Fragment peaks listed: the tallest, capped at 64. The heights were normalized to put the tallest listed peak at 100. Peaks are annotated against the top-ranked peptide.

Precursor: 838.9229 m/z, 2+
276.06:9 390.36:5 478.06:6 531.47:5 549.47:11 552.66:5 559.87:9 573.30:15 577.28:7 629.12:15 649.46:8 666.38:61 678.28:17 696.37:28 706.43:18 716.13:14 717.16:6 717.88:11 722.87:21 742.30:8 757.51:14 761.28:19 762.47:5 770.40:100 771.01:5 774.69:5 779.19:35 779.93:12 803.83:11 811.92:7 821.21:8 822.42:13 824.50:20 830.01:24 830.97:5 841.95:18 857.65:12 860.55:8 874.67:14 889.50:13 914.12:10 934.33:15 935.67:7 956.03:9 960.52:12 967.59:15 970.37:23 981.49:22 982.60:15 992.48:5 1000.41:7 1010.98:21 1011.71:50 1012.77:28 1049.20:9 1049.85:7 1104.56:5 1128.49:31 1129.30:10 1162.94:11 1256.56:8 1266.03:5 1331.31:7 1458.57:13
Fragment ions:
549.47  y5
696.37  y6 +F
1011.71  y9 +PAF
666.38  b5
981.49  b8 +PAF
1128.49  b9 +F
1256.56  b10 +Q
678.28  y6-18
649.46  b5-17
830.01  prec-18^2
982.60  b8 iso1
1012.77  y9 iso1
1129.30  b9 iso1
Likeliest peptide: LYQFNPAFFQTTVT - 99%
PTMs: none
Taxon: Homo sapiens
Termini: one end was not made by the enzyme
Order not fixed by the main ion series: L1-N5, P6-F8, T11-T14

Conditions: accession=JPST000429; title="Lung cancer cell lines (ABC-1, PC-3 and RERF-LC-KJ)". Sample: Homo sapiens. Experimental condition: strain: RERF-LC-KJ; material: cells; health: lung adenocarcinoma. Enzymatic digestion was performed using trypsin. Recorded with CID fragmentation (instrument: LTQ Orbitrap). Fragments were measured at unit resolution, so match them within 0.5 m/z.